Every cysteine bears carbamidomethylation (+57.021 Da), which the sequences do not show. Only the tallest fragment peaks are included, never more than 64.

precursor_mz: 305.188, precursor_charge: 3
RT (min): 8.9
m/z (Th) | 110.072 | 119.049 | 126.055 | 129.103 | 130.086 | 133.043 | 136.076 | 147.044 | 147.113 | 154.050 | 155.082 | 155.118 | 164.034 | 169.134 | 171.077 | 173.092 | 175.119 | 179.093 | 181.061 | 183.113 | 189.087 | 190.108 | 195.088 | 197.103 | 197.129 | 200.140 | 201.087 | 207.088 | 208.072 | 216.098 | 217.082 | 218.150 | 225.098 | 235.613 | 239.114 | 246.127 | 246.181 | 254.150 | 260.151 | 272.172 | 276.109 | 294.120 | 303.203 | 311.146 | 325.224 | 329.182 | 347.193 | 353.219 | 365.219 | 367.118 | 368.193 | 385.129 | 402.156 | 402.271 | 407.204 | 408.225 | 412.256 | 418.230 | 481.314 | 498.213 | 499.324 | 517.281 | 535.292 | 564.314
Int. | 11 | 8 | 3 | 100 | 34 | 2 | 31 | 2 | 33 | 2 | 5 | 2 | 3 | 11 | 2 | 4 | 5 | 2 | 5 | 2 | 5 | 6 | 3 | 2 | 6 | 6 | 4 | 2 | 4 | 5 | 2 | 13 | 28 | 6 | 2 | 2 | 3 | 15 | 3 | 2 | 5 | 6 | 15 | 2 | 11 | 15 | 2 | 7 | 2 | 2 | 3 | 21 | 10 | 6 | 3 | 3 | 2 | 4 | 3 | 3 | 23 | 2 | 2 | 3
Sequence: SQAKPVGVK
Posterior probability: 99%
Formula: C40H72N12O12
Calculated monoisotopic mass: 912.5393 Da
Matched intensity: 46%
Cleavages seen: 6 of 8
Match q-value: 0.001
Protein's organism: Mus musculus
Measured neutral mass: 912.542 Da
Order taken from the database: S1-Q2, A3-K4
Peak assignments: [(129.103, "y(1)-H2O"), (130.086, "y(1)-NH3"), (147.113, "y(1)"), (499.324, "y(5)"), (303.203, "y(3)"), (254.150, "int PVG"), (325.224, "int KPV"), (353.219, "int PVGV"), (402.271, "y(4)"), (216.098, "b(2)"), (246.181, "y(2)")]

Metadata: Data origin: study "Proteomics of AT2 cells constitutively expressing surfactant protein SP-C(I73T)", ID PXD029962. Species: Mus musculus. The sample: strain: C57BL/6J; material: isolated lung alveolar type 2 cells; genotype: Sftpc I73T knock-in (I73T/CreERT). Cleaved with trypsin. These are HCD spectra acquired on Q Exactive HF.